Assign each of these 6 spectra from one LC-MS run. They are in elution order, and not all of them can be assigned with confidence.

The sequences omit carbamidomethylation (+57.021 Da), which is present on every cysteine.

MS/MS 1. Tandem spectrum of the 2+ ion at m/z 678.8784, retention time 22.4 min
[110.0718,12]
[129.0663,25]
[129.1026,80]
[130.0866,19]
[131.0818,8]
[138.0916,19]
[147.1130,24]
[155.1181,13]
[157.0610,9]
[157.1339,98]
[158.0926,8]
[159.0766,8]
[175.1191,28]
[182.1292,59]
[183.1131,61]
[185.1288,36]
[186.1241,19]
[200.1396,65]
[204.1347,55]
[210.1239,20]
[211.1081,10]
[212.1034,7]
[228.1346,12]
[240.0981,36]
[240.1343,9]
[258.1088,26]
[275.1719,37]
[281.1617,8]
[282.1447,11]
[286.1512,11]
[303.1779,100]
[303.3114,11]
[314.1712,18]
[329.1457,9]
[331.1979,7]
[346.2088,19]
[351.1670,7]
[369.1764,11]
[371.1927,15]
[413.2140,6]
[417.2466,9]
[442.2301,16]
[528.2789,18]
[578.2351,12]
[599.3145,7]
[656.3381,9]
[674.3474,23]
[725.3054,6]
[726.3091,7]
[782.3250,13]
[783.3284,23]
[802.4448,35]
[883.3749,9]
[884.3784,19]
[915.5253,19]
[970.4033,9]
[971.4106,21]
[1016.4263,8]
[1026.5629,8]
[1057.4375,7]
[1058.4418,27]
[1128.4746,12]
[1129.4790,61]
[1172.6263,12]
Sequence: AIEQLKEQAAAGK, probability 0.99
Fragment annotation: y1-18 129.1026, y1-17 130.0866, y1 147.1130, a2 157.1339, b2 185.1288, y2-18 186.1241, y2 204.1347, y3 275.1719, b3 314.1712, int. EQA 329.1457, y4 346.2088, int. IEQ 371.1927, y5 417.2466, b4 442.2301, y6-17 528.2789, y7-18 656.3381, y7 674.3474, y8 802.4448, y9 915.5253, y10-17 1026.5629, y11 1172.6263

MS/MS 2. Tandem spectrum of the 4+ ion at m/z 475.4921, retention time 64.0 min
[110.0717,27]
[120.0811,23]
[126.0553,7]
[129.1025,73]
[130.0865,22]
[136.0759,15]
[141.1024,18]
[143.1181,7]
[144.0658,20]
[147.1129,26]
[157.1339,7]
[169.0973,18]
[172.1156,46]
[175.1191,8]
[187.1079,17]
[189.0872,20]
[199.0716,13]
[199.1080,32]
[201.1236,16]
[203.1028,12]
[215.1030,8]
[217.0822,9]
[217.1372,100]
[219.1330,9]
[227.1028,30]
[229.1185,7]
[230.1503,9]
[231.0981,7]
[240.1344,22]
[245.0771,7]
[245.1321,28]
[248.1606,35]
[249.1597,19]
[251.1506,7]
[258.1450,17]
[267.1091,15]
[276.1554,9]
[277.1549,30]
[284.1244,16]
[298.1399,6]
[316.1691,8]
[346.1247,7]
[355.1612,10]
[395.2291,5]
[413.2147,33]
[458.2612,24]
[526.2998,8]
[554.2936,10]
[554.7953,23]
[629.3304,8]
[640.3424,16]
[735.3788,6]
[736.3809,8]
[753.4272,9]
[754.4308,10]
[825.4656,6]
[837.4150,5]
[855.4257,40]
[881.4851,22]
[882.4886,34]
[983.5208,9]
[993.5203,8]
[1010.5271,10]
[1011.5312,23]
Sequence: VDTEDVEKKPESFFTK, probability 0.90
Fragment annotation: Imm-F 120.0811, y1-18 129.1025, y1-17 130.0865, y1 147.1129, a2 187.1079, b2 215.1030, y2-18 230.1503, y2 248.1606, b3-18 298.1399, y3 395.2291, y5 629.3304, y7-18 837.4150, y7 855.4257, y8 983.5208
Apparently also in the isolation window: MLAPEGALNIHEK/3 at m/z 474.92, with b2 245.1321, y2 276.1554, b3 316.1691, y3 413.2147, y4 526.2998, y5 640.3424, y6 753.4272, y8 881.4851, y9 1010.5271

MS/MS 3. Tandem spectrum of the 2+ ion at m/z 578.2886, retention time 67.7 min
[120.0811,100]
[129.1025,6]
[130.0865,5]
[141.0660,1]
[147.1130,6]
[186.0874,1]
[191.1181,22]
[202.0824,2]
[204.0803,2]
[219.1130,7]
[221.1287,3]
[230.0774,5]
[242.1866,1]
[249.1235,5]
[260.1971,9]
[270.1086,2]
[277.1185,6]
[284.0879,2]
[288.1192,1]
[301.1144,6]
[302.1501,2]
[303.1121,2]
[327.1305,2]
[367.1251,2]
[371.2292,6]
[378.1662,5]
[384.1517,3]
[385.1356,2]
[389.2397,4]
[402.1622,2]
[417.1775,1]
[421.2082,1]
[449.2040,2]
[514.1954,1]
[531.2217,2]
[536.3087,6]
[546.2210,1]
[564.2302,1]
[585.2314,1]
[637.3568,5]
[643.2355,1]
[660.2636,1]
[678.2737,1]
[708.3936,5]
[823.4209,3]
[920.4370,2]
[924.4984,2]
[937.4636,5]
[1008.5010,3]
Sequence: CAAMLIYGTR, probability 0.60
Fragment annotation: a2 204.0803, b3 303.1121, y8 924.4984

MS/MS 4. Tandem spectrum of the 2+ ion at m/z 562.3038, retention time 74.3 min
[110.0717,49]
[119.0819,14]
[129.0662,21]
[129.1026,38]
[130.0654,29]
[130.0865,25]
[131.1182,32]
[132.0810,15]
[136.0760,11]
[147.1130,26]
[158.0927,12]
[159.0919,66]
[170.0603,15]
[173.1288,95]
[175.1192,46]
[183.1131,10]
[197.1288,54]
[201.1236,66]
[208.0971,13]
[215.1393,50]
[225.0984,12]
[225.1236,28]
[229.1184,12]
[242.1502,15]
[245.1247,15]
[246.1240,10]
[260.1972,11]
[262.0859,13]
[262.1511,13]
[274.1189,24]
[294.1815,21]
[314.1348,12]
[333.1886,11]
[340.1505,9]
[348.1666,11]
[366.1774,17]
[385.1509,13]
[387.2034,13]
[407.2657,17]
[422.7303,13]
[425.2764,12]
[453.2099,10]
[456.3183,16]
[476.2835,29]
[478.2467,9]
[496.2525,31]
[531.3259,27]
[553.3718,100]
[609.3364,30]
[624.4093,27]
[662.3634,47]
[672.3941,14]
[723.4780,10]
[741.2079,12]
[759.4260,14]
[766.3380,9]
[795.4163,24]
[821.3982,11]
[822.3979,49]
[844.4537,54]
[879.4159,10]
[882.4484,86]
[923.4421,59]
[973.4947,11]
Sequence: LQSWLYASR, probability 0.90
Fragment annotation: Imm-Y 136.0760, y1-17 158.0927, Imm-W 159.0919, y1 175.1192, b2-17 225.1236, b2 242.1502, y2-17 245.1247, y2 262.1511, y3 333.1886, int. SWL 387.2034, y4-18 478.2467, y4 496.2525, y5 609.3364, y6 795.4163, y7 882.4484
Apparently also in the isolation window: WSQVAPPVLK/2 at m/z 562.83, with y1 147.1130, y2 260.1972, b2 274.1189, y4 456.3183, y5 553.3718, y6 624.4093, y7 723.4780

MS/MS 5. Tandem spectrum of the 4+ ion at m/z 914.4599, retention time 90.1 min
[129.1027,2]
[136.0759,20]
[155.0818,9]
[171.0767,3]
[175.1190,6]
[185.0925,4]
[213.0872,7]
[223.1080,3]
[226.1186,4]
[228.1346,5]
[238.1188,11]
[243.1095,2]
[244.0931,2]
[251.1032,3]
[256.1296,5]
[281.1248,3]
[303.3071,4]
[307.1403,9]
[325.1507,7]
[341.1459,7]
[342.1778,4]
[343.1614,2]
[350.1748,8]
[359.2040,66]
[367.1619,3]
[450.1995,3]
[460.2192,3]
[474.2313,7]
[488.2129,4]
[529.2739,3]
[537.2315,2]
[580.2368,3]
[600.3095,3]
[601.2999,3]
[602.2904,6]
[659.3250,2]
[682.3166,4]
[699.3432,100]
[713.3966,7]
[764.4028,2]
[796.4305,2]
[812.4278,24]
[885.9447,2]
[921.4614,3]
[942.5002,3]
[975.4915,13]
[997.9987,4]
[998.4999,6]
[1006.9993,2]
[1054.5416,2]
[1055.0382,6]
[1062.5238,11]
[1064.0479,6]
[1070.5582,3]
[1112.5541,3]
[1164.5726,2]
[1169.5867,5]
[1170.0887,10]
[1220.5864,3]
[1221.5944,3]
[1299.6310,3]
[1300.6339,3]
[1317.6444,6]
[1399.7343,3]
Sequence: KREDAITQQNTIQNEAATLPDPGTSYLPQDPSR, probability 0.99
Fragment annotation: Imm-Y 136.0759, int. PG 155.0818, y1 175.1190, int. PS 185.0925, int. PD 213.0872, int. SY-28 223.1080, int. PQ 226.1186, int. PGT-18 238.1188, int. QN 243.1095, int. NE 244.0931, int. SY 251.1032, int. PGT 256.1296, int. PQD 341.1459, y3-17 342.1778, int. PGTS 343.1614, y6(2+) 350.1748, y3 359.2040, int. PDPG 367.1619, y4 474.2313, b4 529.2739, b5 600.3095, y5 602.2904, y12(2+) 659.3250, y6-17 682.3166, y6 699.3432, b6 713.3966, b7-18 796.4305, y7 812.4278, b8 942.5002, y8 975.4915, b18-18(2+) 997.9987, b18-17(2+) 998.4999, b18(2+) 1006.9993, b19-18(2+) 1054.5416, b19-17(2+) 1055.0382, y9 1062.5238, b9 1070.5582, b21(2+) 1169.5867, b21(2+) iso1 1170.0887, y11 1220.5864, y11 iso1 1221.5944, y12-18 1299.6310, y12-18 iso1 1300.6339, y12 1317.6444

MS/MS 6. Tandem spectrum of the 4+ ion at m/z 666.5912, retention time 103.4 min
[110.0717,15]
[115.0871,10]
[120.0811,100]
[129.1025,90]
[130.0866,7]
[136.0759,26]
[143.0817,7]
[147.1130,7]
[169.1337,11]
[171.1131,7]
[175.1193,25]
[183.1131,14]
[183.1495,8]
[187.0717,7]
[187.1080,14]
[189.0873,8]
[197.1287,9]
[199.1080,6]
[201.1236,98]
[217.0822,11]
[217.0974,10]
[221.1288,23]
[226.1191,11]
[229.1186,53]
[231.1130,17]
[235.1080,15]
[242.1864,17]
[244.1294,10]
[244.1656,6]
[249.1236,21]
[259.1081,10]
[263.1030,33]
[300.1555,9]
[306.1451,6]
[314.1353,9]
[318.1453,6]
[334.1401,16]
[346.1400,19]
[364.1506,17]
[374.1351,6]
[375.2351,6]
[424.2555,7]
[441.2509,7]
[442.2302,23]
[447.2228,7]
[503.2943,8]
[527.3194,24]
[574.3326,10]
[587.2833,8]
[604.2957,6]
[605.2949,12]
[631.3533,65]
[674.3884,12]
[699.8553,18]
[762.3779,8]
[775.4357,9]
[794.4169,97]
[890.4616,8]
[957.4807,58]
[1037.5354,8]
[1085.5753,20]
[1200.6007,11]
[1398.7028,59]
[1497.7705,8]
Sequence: VEFDTFGELKVPTDKYYGAQTVR, probability 0.99
Fragment annotation: Imm-F 120.0811, Imm-Y 136.0759, int. VP-28 169.1337, int. PT-28 171.1131, y1 175.1193, int. GE 187.0717, int. DT-28 189.0873, int. VP 197.1287, int. PT 199.1080, a2 201.1236, int. DT 217.0822, int. TF-28 221.1288, b2 229.1186, int. TF-18 231.1130, int. FD-28 235.1080, int. LK 242.1864, int. DK 244.1294, int. TF 249.1236, int. FD 263.1030, int. GEL 300.1555, int. TFG 306.1451, int. PTD 314.1353, int. FGE 334.1401, int. FDT-18 346.1400, int. FDT 364.1506, y3 375.2351, int. PTDK 442.2302, int. FGEL 447.2228, y4 503.2943, y5 574.3326, int. PTDKY 605.2949, y6 631.3533, y12(2+) 699.8553, y7 794.4169, y8 957.4807, y9 1085.5753, y10 1200.6007, y12 1398.7028, y13 1497.7705

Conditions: organism=Mus musculus. Experimental condition: strain: C57BL/6J; material: isolated lung alveolar type 2 cells; genotype: Sftpc I73T knock-in (I73T/CreERT). Enzymatic digestion was performed using trypsin. Instrument used: Q Exactive HF. Fragmentation used: HCD.